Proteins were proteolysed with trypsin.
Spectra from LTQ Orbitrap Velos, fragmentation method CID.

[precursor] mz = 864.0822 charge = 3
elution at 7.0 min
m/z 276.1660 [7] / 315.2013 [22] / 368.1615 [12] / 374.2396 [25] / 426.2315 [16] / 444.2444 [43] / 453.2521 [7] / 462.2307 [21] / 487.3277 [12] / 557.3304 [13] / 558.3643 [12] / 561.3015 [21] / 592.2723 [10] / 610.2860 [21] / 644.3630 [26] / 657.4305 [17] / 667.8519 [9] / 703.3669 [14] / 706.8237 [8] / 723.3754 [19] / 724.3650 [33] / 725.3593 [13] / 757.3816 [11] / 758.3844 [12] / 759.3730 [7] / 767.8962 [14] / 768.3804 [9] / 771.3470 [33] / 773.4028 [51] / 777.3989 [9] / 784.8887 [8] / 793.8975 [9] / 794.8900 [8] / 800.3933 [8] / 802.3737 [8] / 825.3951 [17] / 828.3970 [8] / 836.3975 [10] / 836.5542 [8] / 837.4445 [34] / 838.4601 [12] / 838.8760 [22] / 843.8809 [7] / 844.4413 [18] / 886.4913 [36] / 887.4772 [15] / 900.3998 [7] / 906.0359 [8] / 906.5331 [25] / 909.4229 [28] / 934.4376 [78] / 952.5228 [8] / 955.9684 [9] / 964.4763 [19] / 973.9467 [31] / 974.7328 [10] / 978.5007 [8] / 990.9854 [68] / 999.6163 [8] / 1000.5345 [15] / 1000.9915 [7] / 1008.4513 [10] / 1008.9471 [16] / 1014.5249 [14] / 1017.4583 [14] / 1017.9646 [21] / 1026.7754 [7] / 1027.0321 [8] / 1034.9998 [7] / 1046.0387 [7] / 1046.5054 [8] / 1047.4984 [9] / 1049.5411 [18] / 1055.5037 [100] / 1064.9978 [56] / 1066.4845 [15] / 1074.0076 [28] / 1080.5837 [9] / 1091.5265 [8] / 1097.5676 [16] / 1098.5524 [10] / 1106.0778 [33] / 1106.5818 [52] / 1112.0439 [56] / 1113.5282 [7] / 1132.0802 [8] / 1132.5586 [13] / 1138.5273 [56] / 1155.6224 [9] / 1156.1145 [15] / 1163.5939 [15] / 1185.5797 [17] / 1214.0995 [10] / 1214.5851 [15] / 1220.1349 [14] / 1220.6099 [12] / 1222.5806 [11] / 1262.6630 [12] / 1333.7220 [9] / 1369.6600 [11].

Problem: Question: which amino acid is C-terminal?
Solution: Residue: lysine (K).

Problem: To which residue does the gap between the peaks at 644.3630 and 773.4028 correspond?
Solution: The observed gap, 129.0398, agrees with the residue mass of glutamate (E), 129.0426.

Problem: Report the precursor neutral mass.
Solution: 2589.225 Da = 3 × (m/z − 1.00728).

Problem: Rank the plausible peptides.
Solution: {"YGFLEIMSDEAREYLESLEPAK": "99%"}

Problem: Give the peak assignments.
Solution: 315.20 (y3); 444.24 (y4); 557.33 (y5); 644.36 (y6); 773.40 (y7); 886.49 (y8); 1049.54 (y9); 667.85 (y11++); 703.37 (y12++); 767.90 (y13++); 825.40 (y14++); 934.44 (y16++); 990.99 (y17++); 1055.50 (y18++); 1112.04 (y19++); 1185.58 (y20++); 1214.10 (y21++); 368.16 (b3); 610.29 (b5); 723.38 (b6); 706.82 (b12++); 771.35 (b13++); 909.42 (b15++); 973.95 (b16++); 1017.46 (b17++); 1074.01 (b18++); 1138.53 (b19++); 1222.58 (b21++); 426.23 (y4-H2O); 759.37 (y13-NH3++); 1046.51 (y18-H2O++); 592.27 (b5-H2O); 836.40 (b7-H2O); 843.88 (b14-H2O++); 1008.45 (b17-H2O++); 1008.95 (b17-NH3++); 1065.00 (b18-H2O++); 1017.96 (b17++ isotope)

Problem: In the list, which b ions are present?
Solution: b3, b5, b6, b12, b13, b15, b16, b17, b18, b19 and b21.

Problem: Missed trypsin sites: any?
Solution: 1, on the C-terminal side of R12.

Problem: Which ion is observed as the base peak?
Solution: mz=1055.5037; ion=y18++; description=the last 18 residues (EIMSDEAREYLESLEPAK), charge 2+